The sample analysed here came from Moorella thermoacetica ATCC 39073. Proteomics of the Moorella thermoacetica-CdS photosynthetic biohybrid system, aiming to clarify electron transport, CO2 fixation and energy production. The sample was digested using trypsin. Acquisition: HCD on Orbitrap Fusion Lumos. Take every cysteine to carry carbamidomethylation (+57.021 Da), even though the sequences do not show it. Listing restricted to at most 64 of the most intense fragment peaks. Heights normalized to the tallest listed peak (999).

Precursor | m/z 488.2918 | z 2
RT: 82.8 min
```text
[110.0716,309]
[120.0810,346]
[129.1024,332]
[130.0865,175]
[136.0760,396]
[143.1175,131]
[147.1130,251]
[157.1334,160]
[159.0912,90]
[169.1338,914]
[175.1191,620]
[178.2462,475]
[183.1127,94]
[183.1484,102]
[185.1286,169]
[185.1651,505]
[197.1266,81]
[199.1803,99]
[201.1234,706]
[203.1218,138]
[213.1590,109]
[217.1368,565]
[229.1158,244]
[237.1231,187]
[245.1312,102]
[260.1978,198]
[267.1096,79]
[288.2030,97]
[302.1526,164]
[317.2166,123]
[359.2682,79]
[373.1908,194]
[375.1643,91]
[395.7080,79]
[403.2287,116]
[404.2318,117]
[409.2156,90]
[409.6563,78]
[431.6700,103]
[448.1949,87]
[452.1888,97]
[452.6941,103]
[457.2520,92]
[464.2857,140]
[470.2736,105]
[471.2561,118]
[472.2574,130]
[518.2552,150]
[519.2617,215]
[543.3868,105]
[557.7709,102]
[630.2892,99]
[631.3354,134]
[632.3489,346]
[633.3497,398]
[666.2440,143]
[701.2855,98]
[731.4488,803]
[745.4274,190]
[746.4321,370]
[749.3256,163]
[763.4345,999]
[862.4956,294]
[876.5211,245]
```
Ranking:
  LMGMLAVLK - 0.99
Modifications: none | Formula: C44H82N10O10S2 | Mass error: +3.4 ppm | Matched intensity: 21% | Measured neutral mass: 974.569 Da | Peptide ends: one end was not made by the enzyme | Residues the ladder does not order: L5-A6
Fragment ions:
y1-H2O 129.1024
y1-NH3 130.0865
y1 147.1130
a2 217.1368
b2 245.1312
y2 260.1978
b3 302.1526
y3 359.2682
y5 543.3868
y7 731.4488
y8 862.4956